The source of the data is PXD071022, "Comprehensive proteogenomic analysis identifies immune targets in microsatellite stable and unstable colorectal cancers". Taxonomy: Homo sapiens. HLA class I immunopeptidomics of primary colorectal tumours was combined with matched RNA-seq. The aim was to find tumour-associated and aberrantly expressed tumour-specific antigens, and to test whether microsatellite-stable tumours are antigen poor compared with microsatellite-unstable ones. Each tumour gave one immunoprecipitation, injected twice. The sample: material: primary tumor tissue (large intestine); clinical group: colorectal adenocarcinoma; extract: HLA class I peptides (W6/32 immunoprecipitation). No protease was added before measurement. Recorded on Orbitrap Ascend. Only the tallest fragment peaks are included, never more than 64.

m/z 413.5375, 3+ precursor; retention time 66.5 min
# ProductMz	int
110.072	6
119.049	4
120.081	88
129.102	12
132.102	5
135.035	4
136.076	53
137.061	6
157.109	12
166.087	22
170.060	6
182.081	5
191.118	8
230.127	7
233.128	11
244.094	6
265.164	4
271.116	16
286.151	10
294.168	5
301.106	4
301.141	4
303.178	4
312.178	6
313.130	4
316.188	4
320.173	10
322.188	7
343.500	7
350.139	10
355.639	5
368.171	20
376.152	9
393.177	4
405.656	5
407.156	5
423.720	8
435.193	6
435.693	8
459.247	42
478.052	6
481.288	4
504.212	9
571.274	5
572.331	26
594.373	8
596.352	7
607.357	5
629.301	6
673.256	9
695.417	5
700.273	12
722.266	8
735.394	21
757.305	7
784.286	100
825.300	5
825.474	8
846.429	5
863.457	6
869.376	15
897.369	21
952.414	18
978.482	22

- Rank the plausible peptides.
  PYDQYLHRF
Posterior probability: 99%

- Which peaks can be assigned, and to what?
  110.072 imm(H) | 120.081 imm(F) | 136.076 imm(Y) | 166.087 y1 | 230.127 y3 2+ | 233.128 a2 | 244.094 int DQ | 294.168 int HR | 322.188 y2 | 376.152 b3 | 407.156 int YDQ | 423.720 y6-NH3 2+ | 459.247 y3 | 504.212 b4 | 571.274 y8 2+ | 572.331 y4 | 735.394 y5 | 846.429 y6-NH3 | 863.457 y6 | 978.482 y7

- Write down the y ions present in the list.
  y1, y2, y3, y4, y5, y6, y7 and y8.